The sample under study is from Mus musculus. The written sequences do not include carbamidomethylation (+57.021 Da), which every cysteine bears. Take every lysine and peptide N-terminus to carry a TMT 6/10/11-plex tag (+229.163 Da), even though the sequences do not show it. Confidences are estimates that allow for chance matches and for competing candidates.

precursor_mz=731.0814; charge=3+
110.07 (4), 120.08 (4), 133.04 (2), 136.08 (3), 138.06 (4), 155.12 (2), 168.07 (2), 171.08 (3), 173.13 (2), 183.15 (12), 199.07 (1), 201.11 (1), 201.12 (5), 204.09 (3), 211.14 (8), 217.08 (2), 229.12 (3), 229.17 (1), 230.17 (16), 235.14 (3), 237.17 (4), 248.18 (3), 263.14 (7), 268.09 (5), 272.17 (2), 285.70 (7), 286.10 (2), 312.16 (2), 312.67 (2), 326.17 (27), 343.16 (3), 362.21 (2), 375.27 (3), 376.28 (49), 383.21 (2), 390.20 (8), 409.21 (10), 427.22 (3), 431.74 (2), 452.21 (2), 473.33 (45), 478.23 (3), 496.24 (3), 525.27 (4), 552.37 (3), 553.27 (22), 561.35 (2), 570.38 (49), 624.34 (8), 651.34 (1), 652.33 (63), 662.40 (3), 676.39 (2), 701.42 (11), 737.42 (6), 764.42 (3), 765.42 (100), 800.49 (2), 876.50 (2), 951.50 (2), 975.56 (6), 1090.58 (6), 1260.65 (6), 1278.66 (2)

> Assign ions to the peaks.
376.28: y1 +K | 473.33: y2 +P | 237.17: y2++ | 570.38: y3 +P | 285.70: y3++ | 701.42: y4 +M | 800.49: y5 +V | 390.20: b1 +C | 553.27: b2 +Y | 652.33: b3 +V | 765.42: b4 +I | 975.56: b6 +PL | 1090.58: b7 +N(deam) | 1278.66: b9 +TS | 552.37: y3-H2O | 1260.65: b9-H2O | 362.21: a1 | 525.27: a2 | 624.34: a3 | 737.42: a4 | 173.13: int(SI-CO) | 183.15: int(IP-CO) | 199.07: int(N(deam)T-H2O) | 201.12: int(SI) | 211.14: int(IP) | 217.08: int(N(deam)T) | 229.12: int(LN(deam)) | 235.14: int(YV-CO) | 263.14: int(YV) | 326.17: int(PLN(deam)) | 427.22: int(PLN(deam)T) | 133.04: imm(C(cam)) | 136.08: imm(Y) | 230.17: cleaved tag

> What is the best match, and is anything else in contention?
CYVIPLN(deam)TSIVMPPK [almost certain, 99%]

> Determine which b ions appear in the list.
b1, b2, b3, b4, b6, b7 and b9.

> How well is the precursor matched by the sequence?
Against the calculated m/z of 731.0805, the error is +1.2 ppm.

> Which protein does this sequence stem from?
Integral membrane protein 2B (Itm2b, O89051), residues 164 to 178.